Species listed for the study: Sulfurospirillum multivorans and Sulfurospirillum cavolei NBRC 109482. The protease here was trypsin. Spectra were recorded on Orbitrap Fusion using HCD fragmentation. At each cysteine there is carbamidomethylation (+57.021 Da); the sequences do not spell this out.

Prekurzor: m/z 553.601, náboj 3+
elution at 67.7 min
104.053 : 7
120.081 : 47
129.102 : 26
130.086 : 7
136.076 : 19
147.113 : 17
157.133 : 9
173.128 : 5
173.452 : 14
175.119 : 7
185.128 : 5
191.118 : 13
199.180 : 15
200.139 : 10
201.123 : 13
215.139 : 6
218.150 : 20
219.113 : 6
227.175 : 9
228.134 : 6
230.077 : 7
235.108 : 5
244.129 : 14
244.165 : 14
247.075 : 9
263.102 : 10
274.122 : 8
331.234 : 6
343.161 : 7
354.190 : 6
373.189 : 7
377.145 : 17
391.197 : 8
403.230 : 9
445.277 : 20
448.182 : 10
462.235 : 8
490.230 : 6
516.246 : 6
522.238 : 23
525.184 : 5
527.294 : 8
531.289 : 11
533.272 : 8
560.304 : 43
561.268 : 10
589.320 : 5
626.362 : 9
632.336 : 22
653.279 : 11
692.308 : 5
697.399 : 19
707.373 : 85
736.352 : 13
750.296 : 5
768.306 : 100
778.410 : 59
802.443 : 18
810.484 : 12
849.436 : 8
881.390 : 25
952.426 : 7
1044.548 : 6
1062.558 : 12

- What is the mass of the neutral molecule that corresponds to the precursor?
  The expression (m/z − 1.00728) × 3 evaluates to 1657.781 Da.

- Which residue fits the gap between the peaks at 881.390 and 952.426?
  The match is alanine (A): gap 71.036, residue mass 71.037.

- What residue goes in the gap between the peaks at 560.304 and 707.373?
  The interval measures 147.069 and matches phenylalanine (F), residue mass 147.068.

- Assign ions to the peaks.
  147.11 [y1 +K], 218.15 [y2 +A], 331.23 [y3 +I], 445.28 [y4 +N], 560.30 [y5 +D], 707.37 [y6 +F], 354.19 [y6²⁺], 778.41 [y7 +A], 244.13 [b2 +KD], 391.20 [b3 +F], 522.24 [b4 +M], 653.28 [b5 +M], 768.31 [b6 +D], 881.39 [b7 +I], 952.43 [b8 +A], 129.10 [y1-H2O], 130.09 [y1-NH3], 200.14 [y2-H2O], 201.12 [y2-NH3], 373.19 [b3-H2O], 750.30 [b6-H2O], 157.13 [internal-IA-CO], 185.13 [internal-IA], 191.12 [internal-AF-CO], 219.11 [internal-AF], 228.13 [internal-NI], 230.08 [internal-DN], 235.11 [internal-DF-CO], 247.08 [internal-MD], 263.10 [internal-DF], 343.16 [internal-DNI], 377.15 [internal-FDN], 448.18 [internal-AFDN], 490.23 [internal-FDNI], 525.18 [internal-DFMM], 104.05 [immonium M], 120.08 [immonium F]

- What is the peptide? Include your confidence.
  KDFMMDIAFDNIAK
Conf.: 99%
Probable co-eluting peptide: IIICVPYGLTQVER, charge 3, m/z 554.31; its peaks: 175.12 [y1], 227.18 [b2], 403.23 [y3], 531.29 [y4], 632.34 [y5], 802.44 [y7], 1062.56 [y9]